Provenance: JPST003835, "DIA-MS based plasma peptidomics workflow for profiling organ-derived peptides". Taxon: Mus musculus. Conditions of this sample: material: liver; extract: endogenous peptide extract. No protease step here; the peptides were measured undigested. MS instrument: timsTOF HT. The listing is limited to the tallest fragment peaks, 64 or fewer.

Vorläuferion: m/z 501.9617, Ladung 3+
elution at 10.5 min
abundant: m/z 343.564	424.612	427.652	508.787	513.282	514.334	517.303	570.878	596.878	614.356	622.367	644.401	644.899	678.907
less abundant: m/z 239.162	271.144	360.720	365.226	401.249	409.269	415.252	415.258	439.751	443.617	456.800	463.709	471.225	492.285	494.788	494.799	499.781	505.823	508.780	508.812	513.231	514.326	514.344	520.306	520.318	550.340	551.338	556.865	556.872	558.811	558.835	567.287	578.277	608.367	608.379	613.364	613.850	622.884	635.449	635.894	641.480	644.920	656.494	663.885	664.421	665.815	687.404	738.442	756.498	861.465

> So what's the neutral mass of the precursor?
Taking the proton mass 1.00728 off the m/z and then multiplying by 3 gives 1502.863 Da.

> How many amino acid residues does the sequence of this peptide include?
It contains 13 residues.

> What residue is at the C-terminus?
E, glutamate.

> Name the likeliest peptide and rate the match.
SEPRAPKLHKVIE (99%)

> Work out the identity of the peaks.
b5++ 271.144 | y6-H2O++ 360.720 | b9-H2O++ 499.781 | b9++ 508.787 | y9-H2O++ 508.812 | b11-H2O++ 613.364 | b11-NH3++ 613.850 | b11-NH3++ 13C 614.356 | b11++ 622.367 | y11-NH3++ 635.894 | y11++ 644.401 | y11++ 13C 644.899 | b12++ 678.907 | y6 738.442

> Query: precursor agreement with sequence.
The m/z calculates to 501.9596, so the error is +4.2 ppm.

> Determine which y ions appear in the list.
y6 and y11.

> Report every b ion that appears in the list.
b5, b9, b11 and b12.

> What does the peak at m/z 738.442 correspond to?
The ion y6 gives the peak at m/z 738.442; it corresponds to the last 6 residues (LHKVIE), charge 1+.